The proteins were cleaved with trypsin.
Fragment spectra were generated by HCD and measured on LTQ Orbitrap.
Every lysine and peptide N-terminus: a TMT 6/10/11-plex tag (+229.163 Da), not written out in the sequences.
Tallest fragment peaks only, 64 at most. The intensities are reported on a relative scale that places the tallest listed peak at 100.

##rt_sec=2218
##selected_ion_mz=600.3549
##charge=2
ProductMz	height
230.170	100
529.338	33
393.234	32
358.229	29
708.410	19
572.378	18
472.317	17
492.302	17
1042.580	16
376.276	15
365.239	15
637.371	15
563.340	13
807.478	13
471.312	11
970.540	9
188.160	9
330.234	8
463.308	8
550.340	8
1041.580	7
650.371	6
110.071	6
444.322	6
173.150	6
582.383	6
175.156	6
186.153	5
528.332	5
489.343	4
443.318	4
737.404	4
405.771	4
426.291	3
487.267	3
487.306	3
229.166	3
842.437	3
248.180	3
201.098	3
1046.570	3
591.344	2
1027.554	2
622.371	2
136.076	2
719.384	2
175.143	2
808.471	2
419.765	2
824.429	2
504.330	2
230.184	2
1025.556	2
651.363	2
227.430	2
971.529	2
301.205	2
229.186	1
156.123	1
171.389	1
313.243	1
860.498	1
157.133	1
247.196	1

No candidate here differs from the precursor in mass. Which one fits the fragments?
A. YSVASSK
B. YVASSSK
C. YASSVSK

(B)

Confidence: very high
Assignments:
376.276 y1
463.308 y2
550.340 y3
637.371 y4
708.410 y5
807.478 y6
393.234 b1
492.302 b2
563.340 b3
650.371 b4
737.404 b5
824.429 b6
365.239 a1
591.344 precursor-H2O++
136.076 Imm-Y
230.170 whole tag